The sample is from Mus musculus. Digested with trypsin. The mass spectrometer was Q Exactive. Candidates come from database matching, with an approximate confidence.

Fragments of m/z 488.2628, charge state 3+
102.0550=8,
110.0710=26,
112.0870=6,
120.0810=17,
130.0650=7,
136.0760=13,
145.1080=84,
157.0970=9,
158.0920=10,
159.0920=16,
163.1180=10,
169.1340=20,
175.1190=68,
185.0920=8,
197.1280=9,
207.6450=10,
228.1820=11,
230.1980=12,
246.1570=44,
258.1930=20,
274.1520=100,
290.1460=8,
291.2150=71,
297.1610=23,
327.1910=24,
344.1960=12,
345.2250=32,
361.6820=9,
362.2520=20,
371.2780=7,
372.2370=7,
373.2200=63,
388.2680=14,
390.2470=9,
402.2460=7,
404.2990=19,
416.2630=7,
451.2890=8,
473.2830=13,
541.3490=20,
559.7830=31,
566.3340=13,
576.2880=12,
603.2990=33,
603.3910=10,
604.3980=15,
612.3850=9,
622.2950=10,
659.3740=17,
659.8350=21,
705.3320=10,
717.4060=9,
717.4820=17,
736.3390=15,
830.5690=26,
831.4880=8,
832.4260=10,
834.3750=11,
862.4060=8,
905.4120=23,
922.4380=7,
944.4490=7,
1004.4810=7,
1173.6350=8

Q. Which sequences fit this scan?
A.
* [iTRAQ4plex]-LSPVAEEFRDR (99%)

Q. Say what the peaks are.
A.
Imm-E	102.0550
Imm-R-NH3	112.0870
Imm-F	120.0810
tag ion	145.1080
y1-NH3	158.0920
y1	175.1190
a1	230.1980
b1	258.1930
y2	290.1460
y4^2+	297.1610
b2	345.2250
y5^2+	361.6820
b4	541.3490
y9^2+	559.7830
y4-NH3	576.2880
y10^2+	603.2990
b5	612.3850
y5-NH3	705.3320
y6-NH3	834.3750
y7-NH3	905.4120
y7	922.4380
y8-NH3	1004.4810
b9	1173.6350